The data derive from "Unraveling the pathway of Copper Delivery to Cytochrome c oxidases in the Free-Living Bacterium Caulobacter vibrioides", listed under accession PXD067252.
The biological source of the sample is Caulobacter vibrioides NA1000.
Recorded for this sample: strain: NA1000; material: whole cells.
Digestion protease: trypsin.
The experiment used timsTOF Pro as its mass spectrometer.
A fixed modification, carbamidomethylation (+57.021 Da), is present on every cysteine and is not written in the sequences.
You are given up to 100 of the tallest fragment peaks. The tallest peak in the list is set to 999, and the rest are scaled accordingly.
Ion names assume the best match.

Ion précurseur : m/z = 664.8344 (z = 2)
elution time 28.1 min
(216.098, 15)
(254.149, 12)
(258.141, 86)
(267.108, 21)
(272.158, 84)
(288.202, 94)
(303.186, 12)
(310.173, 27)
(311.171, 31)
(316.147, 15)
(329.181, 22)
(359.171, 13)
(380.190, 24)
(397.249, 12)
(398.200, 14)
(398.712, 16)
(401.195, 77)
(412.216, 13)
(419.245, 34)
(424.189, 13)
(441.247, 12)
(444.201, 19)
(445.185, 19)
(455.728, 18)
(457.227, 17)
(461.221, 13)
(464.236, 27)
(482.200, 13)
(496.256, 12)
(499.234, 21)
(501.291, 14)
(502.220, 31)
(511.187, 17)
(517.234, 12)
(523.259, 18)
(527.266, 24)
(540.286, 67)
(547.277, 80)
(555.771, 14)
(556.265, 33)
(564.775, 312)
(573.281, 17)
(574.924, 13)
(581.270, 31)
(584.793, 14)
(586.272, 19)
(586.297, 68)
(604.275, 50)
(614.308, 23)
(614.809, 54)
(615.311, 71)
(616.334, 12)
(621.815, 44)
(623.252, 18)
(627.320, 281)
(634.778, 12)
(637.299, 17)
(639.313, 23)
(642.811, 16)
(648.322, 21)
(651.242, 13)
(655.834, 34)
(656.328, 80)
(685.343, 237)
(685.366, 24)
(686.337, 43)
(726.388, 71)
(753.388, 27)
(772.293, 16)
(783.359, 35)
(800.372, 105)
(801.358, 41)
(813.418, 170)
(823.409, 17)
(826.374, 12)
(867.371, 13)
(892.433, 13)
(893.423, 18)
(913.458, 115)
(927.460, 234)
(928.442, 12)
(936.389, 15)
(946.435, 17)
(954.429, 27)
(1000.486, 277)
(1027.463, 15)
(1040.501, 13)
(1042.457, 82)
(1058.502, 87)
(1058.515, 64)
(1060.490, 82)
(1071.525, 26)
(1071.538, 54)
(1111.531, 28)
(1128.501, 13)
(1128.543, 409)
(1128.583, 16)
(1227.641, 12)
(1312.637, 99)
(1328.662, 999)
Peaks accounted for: {"419.25": "y3+", "685.34": "y5+", "800.37": "y6+", "913.46": "y7+", "457.23": "y7++", "1000.49": "y8+", "1071.53": "y9+", "1128.54": "y10+", "564.78": "y10++", "614.31": "y11++", "258.14": "b3+", "329.18": "b4+", "527.27": "y9-H2O++", "555.77": "y10-H2O++", "556.27": "y10-NH3++", "311.17": "b4-H2O+", "398.20": "b5-H2O+", "655.83": "precursor-H2O++", "656.33": "precursor-NH3++", "1328.66": "precursor+", "216.10": "int GAS", "254.15": "int ASI-H2O", "272.16": "int ASI", "380.19": "int HEL"}
Assignment: TVGASIDHELMR [high]
Chemical formula: C55H93N17O19S; Error: -0.9 ppm; Explained intensity: 51%; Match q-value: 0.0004; Protein's organism: Caulobacter vibrioides; Precursor neutral mass: 1327.654 Da; Order not fixed by the main ion series: H8-E9, L10-R12